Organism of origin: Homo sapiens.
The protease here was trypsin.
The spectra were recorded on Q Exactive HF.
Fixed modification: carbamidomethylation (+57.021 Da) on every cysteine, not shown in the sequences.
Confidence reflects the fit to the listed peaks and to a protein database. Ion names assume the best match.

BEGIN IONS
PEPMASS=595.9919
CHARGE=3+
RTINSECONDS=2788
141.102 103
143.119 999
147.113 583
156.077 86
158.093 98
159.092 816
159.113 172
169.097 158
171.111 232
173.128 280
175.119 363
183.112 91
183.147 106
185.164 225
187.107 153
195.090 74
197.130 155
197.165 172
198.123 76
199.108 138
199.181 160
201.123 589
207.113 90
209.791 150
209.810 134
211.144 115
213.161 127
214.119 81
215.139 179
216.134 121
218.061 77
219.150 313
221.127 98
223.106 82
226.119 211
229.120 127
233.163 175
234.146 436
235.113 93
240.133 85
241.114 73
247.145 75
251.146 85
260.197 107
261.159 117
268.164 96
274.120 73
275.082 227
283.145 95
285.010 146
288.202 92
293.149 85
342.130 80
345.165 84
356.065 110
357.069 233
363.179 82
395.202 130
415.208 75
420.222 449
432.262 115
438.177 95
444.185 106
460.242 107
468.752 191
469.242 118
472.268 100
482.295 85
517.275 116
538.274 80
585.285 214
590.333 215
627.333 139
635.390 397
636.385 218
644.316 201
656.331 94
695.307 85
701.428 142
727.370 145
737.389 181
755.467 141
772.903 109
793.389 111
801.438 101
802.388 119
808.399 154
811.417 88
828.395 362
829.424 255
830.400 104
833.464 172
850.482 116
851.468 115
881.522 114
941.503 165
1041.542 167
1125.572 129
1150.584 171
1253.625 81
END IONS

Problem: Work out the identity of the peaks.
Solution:
y1+: 147.113
y2+: 234.146
y3+: 420.222
y5+: 590.333
y6+: 737.389
y7+: 850.482
y10+: 1150.584
y11++: 644.316
y14++: 772.903
y15++: 829.424
b6+: 636.385
b9++: 468.752
b12++: 627.333
y2-H2O+: 216.134
y7-NH3+: 833.464
y9-H2O++: 538.274
b5-NH3+: 482.295
b9-NH3++: 460.242
b15-H2O++: 811.417
int SGLH: 395.202
imm. W: 159.092

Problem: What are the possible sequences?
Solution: KLSGLHGQDLFGIWSK 0.99